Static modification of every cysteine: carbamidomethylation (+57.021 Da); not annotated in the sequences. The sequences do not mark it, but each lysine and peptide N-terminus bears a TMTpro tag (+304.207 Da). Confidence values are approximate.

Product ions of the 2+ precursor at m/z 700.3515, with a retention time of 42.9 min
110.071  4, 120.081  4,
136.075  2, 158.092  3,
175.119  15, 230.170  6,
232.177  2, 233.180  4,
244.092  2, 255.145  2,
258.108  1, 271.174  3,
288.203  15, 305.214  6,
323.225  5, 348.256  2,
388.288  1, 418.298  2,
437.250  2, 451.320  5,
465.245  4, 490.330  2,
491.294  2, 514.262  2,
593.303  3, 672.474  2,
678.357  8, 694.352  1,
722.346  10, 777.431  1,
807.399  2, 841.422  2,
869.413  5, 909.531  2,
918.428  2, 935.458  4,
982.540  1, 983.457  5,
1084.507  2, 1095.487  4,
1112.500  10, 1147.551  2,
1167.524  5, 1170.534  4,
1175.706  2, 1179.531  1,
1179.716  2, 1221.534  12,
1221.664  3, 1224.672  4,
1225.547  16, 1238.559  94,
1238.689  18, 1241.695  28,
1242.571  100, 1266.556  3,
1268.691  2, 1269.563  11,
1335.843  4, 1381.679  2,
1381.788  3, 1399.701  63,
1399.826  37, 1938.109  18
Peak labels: [(175.119, "y(1)"), (288.203, "y(2)"), (678.357, "y(5)"), (807.399, "y(6)"), (935.458, "y(7)"), (465.245, "b(1)"), (593.303, "b(2)"), (722.346, "b(3)"), (869.413, "b(4)"), (983.457, "b(5)"), (1112.500, "b(6)"), (158.092, "y(1)-NH3"), (271.174, "y(2)-NH3"), (514.262, "y(4)-NH3"), (918.428, "y(7)-NH3"), (437.250, "a(1)"), (694.352, "a(3)"), (841.422, "a(4)"), (1084.507, "a(6)"), (1399.701, "p"), (120.081, "immonium F"), (305.214, "tag ion")]
Ranked matches:
1) CQEFNELR | 99%
Modified residues: only the fixed ones
Precursor error: -0.1 ppm
Intensity explained: 29%
Bonds covered: 7 of 7
Source protein: Synaptotagmin-3 (Syt3, P40748)
Position in protein: 33-40
Species: Rattus norvegicus

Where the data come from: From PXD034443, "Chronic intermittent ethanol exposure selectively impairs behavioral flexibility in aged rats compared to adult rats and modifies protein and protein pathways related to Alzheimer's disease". The sample derives from Rattus norvegicus. The sample: material: hippocampus; time: aged (70 weeks old at start); tmt mix: ethanol gavage and water gavage rats; fraction: 14. Peptides were produced with trypsin as the protease. Acquisition instrument: Q Exactive HF.